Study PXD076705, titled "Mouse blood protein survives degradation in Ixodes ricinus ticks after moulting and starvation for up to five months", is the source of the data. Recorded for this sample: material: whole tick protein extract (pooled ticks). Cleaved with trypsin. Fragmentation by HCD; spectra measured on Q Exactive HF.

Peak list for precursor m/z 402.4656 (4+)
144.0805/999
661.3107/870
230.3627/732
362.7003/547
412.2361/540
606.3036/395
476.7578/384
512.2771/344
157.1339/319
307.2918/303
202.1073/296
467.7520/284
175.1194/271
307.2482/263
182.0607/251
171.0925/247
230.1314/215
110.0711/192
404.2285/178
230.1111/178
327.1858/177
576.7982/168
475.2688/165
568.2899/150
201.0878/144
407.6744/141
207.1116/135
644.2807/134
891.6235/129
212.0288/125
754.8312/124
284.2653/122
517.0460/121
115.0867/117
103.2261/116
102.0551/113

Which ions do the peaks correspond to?
175.1194  y_1
327.1858  y_5^2
362.7003  y_6^2
412.2361  y_7^2
476.7578  y_8^2
512.2771  y_9^2
576.7982  y_10^2
467.7520  y_8-H2O^2
568.2899  y_10-NH3^2
157.1339  a_2
102.0551  Imm-E
110.0711  Imm-H

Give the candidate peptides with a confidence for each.
- ALQAAEAEVAAHNRR, probability 0.99

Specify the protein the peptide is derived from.
Tropomyosin (A0A6B0V785), residues 107 to 121 (other genes whose proteins hold it: 5).

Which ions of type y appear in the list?
y1, y5, y6, y7, y8, y9 and y10.

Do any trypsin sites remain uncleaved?
Missed sites: 1, after R14.

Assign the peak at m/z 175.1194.
m/z 175.1194 = y_1; the last residue (R), charge 1+.